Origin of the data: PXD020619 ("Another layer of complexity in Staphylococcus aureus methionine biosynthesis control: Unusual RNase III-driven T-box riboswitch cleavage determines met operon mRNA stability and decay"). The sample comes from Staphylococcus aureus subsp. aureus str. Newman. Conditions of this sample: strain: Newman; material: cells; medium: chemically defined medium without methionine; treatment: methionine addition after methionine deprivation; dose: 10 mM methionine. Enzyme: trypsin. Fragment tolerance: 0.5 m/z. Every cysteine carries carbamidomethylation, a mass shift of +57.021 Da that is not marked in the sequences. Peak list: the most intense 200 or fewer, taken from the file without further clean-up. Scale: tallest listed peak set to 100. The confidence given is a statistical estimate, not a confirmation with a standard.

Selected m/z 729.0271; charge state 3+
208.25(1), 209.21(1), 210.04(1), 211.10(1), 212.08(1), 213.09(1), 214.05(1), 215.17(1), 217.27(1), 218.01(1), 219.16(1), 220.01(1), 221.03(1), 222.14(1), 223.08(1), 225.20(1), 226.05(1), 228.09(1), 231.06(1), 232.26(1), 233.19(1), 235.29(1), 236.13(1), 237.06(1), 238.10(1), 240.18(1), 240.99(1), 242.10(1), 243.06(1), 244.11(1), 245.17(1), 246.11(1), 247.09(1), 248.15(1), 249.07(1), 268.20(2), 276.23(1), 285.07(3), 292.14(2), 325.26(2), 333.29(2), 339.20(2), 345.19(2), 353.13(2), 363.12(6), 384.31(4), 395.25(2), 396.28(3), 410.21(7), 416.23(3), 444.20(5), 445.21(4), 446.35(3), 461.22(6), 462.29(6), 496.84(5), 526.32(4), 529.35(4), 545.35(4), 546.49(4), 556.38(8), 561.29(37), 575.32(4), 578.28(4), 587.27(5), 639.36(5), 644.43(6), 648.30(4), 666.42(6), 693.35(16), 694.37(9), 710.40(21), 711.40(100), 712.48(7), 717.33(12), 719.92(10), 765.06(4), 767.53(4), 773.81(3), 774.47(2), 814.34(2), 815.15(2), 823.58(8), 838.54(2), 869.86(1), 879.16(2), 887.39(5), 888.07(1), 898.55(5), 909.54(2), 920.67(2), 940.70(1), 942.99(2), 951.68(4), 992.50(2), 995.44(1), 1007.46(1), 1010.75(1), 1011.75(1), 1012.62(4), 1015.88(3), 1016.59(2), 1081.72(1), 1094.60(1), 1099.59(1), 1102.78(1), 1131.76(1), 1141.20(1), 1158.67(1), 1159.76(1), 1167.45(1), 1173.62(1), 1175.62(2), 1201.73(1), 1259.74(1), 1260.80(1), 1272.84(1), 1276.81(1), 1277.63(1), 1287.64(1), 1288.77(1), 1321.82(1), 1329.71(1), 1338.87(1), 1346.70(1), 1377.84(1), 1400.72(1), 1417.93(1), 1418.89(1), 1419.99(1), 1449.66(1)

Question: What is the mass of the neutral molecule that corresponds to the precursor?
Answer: 2184.059 Da, found by subtracting 1.00728 from the m/z and multiplying the difference by 3.

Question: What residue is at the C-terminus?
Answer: Residue: lysine (K).

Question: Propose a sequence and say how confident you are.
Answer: K[Label:13C(6)15N(2)]YQHTTAATYNMQVQQEK[Label:13C(6)15N(2)]
Match confidence: very strong, 99%

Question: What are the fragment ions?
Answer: 823.58 b14(2+), 410.21 b3-H2O, 644.43 b11(2+), 666.42 b5, 496.84 b9-H2O(2+), 898.55 y7, 639.36 y5, 587.27 b10(2+), 887.39 b15(2+), 1012.62 y8, 648.30 b5-H2O, 951.68 b16(2+), 395.25 y3-NH3, 909.54 b8

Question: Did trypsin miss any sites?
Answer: There are none.

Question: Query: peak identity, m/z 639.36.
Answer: The peak at m/z 639.36 comes from y5, that is, the last 5 residues (VQQEK), charge 1+.